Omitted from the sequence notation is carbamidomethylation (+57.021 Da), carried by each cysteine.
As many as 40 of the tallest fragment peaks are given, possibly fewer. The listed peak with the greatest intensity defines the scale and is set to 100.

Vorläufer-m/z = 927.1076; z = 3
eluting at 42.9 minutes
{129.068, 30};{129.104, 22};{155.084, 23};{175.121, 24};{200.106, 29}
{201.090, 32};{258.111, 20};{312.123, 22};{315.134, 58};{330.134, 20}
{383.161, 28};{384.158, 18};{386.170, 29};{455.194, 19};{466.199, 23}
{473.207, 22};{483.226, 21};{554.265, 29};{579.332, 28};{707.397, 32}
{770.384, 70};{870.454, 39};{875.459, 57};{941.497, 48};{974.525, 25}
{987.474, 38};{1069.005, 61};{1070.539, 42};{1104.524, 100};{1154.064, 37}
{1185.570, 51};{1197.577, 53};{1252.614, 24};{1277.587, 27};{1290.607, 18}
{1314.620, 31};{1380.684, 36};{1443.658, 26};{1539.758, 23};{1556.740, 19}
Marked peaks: b2 at 129.068 | y1 at 175.121 | b3 at 200.106 | int(EA) at 201.090 | int(AAD) at 258.111 | b4 at 315.134 | b5 at 386.170 | b6-H2O at 455.194 | b6 at 473.207 | b7-H2O at 554.265 | y5 at 579.332 | y6 at 707.397 | y7 at 870.454 | y8 at 941.497 | y17++ at 987.474 | y18++ at 1069.005 | y9 at 1070.539 | y19++ at 1104.524 | y20++ at 1154.064 | y10 at 1185.570 | y21++ at 1197.577 | y23++ at 1290.607 | y11 at 1314.620 | y12 at 1443.658 | y13 at 1556.740
Interpretation: GAADASVAYSSDKLEEN[+0.9840]EAYQYAAVR
Match confidence: very strong, 99%
PTMs: deamidation on N17; Chemical formula: C119H179N31O46; Monoisotopic mass: 2778.2620 Da; Mass error: +14.0 ppm; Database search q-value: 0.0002; Observed mass: 2778.301 Da

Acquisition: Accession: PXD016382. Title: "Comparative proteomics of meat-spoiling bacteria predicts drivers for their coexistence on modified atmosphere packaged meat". The sample: material: bacterial cells; medium: meat simulation medium; time: exponential growth phase. The protease used was trypsin. The spectra come from Q Exactive HF-X, and fragmentation was by HCD.